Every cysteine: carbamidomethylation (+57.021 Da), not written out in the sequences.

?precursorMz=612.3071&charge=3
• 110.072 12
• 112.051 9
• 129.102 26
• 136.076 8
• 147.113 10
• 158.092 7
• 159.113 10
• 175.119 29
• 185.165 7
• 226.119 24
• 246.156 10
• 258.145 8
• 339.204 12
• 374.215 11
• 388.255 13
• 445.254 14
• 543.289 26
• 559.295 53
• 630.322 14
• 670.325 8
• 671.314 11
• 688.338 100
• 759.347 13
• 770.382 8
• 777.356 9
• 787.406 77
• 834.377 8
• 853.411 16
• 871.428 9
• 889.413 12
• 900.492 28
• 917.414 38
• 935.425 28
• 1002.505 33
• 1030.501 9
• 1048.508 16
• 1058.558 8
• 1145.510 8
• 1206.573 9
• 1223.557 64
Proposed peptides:
  KGGSNVSM[Oxidation]GTLVENAQAR (confidence 0.99)
Modified residues: oxidation on M8; Molecular formula: C73H127N25O28S; Calculated mass: 1833.9003 Da; Error: -0.5 ppm; Share of listed intensity explained: 68%; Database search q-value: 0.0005; Source protein: Guanine nucleotide-binding protein-like 3 homolog (LOC118281266, A0A2H1W0I7); Position in protein: 94-111; Species: Spodoptera frugiperda; Residues whose order the peaks leave open: K1-V6
Matched peaks: y1-NH3 158.092; y1 175.119; b3-NH3 226.119; y2 246.156; y3 374.215; y4 445.254; b6 543.289; y5 559.295; b7 630.322; y6-H2O 670.325; y6-NH3 671.314; y6 688.338; b8-H2O 759.347; y7-NH3 770.382; b8 777.356; y7 787.406; b9 834.377; b10-CH4SO 871.428; y8 900.492; b10-H2O 917.414; b10 935.425; b11-H2O 1030.501; b11 1048.508; y10 1058.558

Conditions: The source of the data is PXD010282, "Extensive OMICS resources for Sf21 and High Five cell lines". The study covers Spodoptera frugiperda and Trichoplusia ni. Conditions of this sample: strain: Sf21; material: cells; extract: tryptic peptides, high pH reversed-phase prefractionated; method: MaxQuant Andromeda peak list, HCD FTMS. Protease used: trypsin. Charge deconvolution was applied to those fragments whose charge was readable.